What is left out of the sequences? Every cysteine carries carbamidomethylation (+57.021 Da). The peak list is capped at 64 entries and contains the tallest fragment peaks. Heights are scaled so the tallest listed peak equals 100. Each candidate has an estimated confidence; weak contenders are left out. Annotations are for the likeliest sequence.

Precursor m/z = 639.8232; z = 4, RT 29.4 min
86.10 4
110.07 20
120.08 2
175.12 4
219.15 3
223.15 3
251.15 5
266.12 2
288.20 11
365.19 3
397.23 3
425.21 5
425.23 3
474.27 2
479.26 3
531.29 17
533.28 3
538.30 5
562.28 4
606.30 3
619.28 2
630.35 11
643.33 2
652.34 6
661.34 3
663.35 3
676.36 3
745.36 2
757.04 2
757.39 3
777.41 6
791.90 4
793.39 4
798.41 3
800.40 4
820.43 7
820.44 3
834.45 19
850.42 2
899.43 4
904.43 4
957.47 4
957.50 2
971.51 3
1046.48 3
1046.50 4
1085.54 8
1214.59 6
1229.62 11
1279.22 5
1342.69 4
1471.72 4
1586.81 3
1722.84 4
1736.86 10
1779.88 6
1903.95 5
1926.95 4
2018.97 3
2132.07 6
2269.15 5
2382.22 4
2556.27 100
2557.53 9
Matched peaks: 175.12 y1, 288.20 y2, 474.27 y4, 531.29 y5, 630.35 y6, 777.41 y7, 834.45 y8, 971.51 y9, 1229.62 y13, 1342.69 y14, 800.40 y16++, 1736.86 y17, 904.43 y18++, 2018.97 y20, 2132.07 y21, 425.21 b4, 538.30 b5, 652.34 b6, 820.43 b8, 957.50 b9, 479.26 b9++, 1085.54 b10, 1214.59 b11, 1471.72 b14, 793.39 b16++, 1722.84 b17, 1779.88 b18, 1926.95 b19, 2269.15 b23, 757.04 b23+++, 2382.22 b24, 606.30 y13-H2O++, 663.35 y14-NH3++, 791.90 y16-NH3++, 397.23 a4, 2556.27 precursor, 223.15 internal-IH-CO, 251.15 internal-IH, 266.12 internal-HQ, 365.19 internal-HLN, 86.10 immonium L/I, 110.07 immonium H, 120.08 immonium F
Likeliest peptide: SSIHLNPAHQEIGSGGHGFVGGEIR (very high, 99%)
Modified residues: none | Chemical formula: C110H170N36O35

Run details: The sample was prepared from Schistosoma haematobium. Sample conditions: run type: fraction series; strain: Egyptian strain; extract: OFFGEL fraction, trypsin digest; fraction: 14. Protease for the digest: trypsin. Measured on TripleTOF 5600.